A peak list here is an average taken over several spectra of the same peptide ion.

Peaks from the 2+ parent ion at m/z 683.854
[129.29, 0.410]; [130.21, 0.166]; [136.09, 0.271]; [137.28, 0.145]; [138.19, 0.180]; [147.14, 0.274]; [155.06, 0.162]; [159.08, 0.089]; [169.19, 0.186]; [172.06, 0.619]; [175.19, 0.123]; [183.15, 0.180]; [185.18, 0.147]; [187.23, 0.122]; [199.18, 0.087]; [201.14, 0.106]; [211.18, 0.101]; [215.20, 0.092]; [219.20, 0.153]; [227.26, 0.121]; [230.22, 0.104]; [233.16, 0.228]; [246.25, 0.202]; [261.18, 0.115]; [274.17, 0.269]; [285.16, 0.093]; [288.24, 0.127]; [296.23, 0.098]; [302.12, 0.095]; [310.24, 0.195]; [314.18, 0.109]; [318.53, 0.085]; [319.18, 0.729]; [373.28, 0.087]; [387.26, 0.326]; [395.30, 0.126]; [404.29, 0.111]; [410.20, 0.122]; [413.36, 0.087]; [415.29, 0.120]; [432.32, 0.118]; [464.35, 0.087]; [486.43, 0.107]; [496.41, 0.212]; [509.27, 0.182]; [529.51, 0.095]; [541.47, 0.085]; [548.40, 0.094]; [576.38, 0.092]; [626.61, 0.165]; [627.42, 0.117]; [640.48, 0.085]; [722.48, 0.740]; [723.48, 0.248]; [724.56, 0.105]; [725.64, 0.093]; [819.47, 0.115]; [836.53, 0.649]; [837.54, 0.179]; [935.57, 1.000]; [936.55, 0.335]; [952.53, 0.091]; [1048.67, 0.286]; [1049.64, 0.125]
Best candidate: GNFIVNPESVYK
Posterior probability: 0.99
Mods: none
Calculated monoisotopic mass: 1365.6929 Da
Explained intensity: 56%
Annotation:
[129.29, 0.410] "y(1)-H2O"; [130.21, 0.166] "unassigned"; [136.09, 0.271] "imm Y"; [137.28, 0.145] "unassigned"; [138.19, 0.180] "unassigned"; [147.14, 0.274] "y(1)"; [155.06, 0.162] "b(2)-NH3"; [159.08, 0.089] "unassigned"; [169.19, 0.186] "unassigned"; [172.06, 0.619] "b(2)"; [175.19, 0.123] "unassigned"; [183.15, 0.180] "unassigned"; [185.18, 0.147] "unassigned"; [187.23, 0.122] "unassigned"; [199.18, 0.087] "unassigned"; [201.14, 0.106] "unassigned"; [211.18, 0.101] "unassigned"; [215.20, 0.092] "unassigned"; [219.20, 0.153] "unassigned"; [227.26, 0.121] "unassigned"; [230.22, 0.104] "unassigned"; [233.16, 0.228] "unassigned"; [246.25, 0.202] "unassigned"; [261.18, 0.115] "unassigned"; [274.17, 0.269] "unassigned"; [285.16, 0.093] "unassigned"; [288.24, 0.127] "unassigned"; [296.23, 0.098] "unassigned"; [302.12, 0.095] "b(3)-NH3"; [310.24, 0.195] "y(2)"; [314.18, 0.109] "unassigned"; [318.53, 0.085] "unassigned"; [319.18, 0.729] "b(3)"; [373.28, 0.087] "unassigned"; [387.26, 0.326] "unassigned"; [395.30, 0.126] "unassigned"; [404.29, 0.111] "a(4)"; [410.20, 0.122] "unassigned"; [413.36, 0.087] "unassigned"; [415.29, 0.120] "b(4)-NH3"; [432.32, 0.118] "b(4)"; [464.35, 0.087] "unassigned"; [486.43, 0.107] "unassigned"; [496.41, 0.212] "y(4)"; [509.27, 0.182] "unassigned"; [529.51, 0.095] "unassigned"; [541.47, 0.085] "unassigned"; [548.40, 0.094] "unassigned"; [576.38, 0.092] "unassigned"; [626.61, 0.165] "unassigned"; [627.42, 0.117] "unassigned"; [640.48, 0.085] "unassigned"; [722.48, 0.740] "y(6)"; [723.48, 0.248] "y(6) iso1"; [724.56, 0.105] "unassigned"; [725.64, 0.093] "unassigned"; [819.47, 0.115] "y(7)-NH3"; [836.53, 0.649] "y(7)"; [837.54, 0.179] "y(7) iso1"; [935.57, 1.000] "y(8)"; [936.55, 0.335] "y(8) iso1"; [952.53, 0.091] "unassigned"; [1048.67, 0.286] "y(9)"; [1049.64, 0.125] "y(9) iso1"

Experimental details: The sample comes from Zea mays. MS2 fragmentation method: HCD. Low-resolution MS/MS; allow 0.5 m/z on fragment masses.